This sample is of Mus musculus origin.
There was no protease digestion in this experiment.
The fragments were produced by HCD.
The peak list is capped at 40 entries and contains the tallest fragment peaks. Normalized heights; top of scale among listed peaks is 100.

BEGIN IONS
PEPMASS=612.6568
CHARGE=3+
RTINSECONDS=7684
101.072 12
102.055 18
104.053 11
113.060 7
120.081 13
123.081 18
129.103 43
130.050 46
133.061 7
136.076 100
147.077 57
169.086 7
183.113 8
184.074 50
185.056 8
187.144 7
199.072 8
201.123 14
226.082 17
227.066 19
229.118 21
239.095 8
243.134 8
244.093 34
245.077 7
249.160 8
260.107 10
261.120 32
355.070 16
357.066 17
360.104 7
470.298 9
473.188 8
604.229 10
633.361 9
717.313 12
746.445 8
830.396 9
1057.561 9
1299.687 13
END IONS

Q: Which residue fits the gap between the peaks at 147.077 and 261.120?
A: The residue matching the gap of 114.043 is asparagine (N), residue mass 114.043.

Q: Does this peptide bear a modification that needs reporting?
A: No, nothing to report.

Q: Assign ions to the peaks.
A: 147.077 [y1] | 261.120 [y2] | 229.118 [b2] | 473.188 [b4] | 604.229 [b5] | 717.313 [b6] | 830.396 [b7] | 1057.561 [b9] | 1299.687 [b11] | 130.050 [y1-NH3] | 244.093 [y2-NH3] | 201.123 [a2] | 227.066 [internal DE-H2O] | 243.134 [internal LE] | 245.077 [internal DE] | 360.104 [internal DED] | 470.298 [internal KVLE] | 101.072 [imm Q] | 102.055 [imm E] | 104.053 [imm M] | 136.076 [imm Y]

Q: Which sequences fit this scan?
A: LDEDMLLKVLEYLNQ [0.99]

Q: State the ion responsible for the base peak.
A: The peak at m/z 136.076 is assigned to imm Y, which represents the immonium ion of tyrosine.

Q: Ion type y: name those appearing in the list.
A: y1 and y2.